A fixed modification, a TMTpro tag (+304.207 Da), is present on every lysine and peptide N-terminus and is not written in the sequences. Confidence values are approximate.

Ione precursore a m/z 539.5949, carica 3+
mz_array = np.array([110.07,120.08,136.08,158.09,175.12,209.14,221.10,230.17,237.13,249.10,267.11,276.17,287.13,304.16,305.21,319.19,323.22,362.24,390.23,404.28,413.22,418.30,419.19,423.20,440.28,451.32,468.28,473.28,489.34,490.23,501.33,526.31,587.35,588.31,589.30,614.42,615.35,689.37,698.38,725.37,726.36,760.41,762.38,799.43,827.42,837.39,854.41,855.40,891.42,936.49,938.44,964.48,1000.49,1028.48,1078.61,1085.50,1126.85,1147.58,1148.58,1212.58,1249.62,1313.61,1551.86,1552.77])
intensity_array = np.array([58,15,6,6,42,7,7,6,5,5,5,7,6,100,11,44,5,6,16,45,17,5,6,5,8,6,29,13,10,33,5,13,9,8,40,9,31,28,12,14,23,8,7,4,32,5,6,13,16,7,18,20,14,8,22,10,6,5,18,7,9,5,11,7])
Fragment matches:
304.16 y2
110.07 H immonium
175.12 y1
589.30 y5
490.23 y4
827.42 b4-CH4SO
615.35 b2
468.28 b1
726.36 y6
964.48 b5-CH4SO
891.42 b4
120.08 F immonium
1000.49 a5
855.40 y7
698.38 b3-CH4SO
305.21 whole tag
1085.50 y9-CH4SO
587.35 a2
1249.62 b8-CH4SO
440.28 a1
1028.48 b5
762.38 b3
209.14 int(HV-CO)
136.08 Y immonium
158.09 y1-NH3
419.19 y3
287.13 y2-NH3
423.20 int(HVAD)
1313.61 b8
237.13 int(HV)
267.11 int(EH)
837.39 y7-H2O
249.10 int(EH-H2O)
Proposed peptides:
- YFM[Oxidation]EHVADER, 0.99
Formula: C65[13C]7H106N16[15N]2O22S
Calculated monoisotopic mass: 1615.7625 Da
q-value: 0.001
Protein match: UbiE1 (Tmt1a, Q1XG79)
Protein's organism: Mus musculus
Termini: one end was not made by the enzyme
Stretches of unproven order: none

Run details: Organism(s): Mus musculus. The sample: strain: C57BL/6J; genotype: wild type; mixed in run: ages 6, 15, 24 and 30 months. Protein cleavage by trypsin. Mass spectrometer used: Orbitrap Fusion Lumos.